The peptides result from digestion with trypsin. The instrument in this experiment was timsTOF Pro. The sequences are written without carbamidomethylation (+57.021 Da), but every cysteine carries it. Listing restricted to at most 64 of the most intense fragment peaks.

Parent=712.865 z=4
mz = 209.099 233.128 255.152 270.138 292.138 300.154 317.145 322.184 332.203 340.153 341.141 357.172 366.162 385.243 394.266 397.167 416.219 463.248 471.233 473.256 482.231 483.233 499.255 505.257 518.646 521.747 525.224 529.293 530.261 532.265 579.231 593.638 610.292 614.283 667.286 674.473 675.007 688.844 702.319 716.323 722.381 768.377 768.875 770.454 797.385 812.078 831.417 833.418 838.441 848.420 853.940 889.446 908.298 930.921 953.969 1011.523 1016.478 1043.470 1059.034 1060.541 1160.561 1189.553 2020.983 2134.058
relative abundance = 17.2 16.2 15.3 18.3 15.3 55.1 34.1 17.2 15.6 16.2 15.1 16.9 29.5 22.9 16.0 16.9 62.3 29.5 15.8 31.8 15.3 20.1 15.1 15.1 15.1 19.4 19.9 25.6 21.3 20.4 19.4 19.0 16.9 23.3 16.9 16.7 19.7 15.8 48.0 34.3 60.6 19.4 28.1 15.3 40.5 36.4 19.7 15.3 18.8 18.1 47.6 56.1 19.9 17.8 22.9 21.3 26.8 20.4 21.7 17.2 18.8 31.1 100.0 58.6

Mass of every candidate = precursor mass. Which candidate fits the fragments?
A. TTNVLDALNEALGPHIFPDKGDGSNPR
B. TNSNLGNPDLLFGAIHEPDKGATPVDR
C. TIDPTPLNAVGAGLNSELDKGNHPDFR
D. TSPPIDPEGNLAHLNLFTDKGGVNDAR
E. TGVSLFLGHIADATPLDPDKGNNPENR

Final answer: A, TTNVLDALNEALGPHIFPDKGDGSNPR. The number of matched b and y ions is 15 for A, 2 for B, 1 for C, 0 for D and 1 for E.

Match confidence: secure, 99%
Marked peaks: 292.138 (internal-GPH) | 300.154 (internal-LDA) | 317.145 (b3) | 357.172 (internal-LNE) | 416.219 (b4) | 521.747 (y10++) | 529.293 (b5) | 530.261 (y5) | 702.319 (y7) | 768.875 (y14++) | 797.385 (y15++) | 853.940 (y16++) | 889.446 (y17++) | 953.969 (y18++) | 1059.034 (y20-NH3++) | 1160.561 (y22++) | 1189.553 (y11) | 2020.983 (y19) | 2134.058 (y20)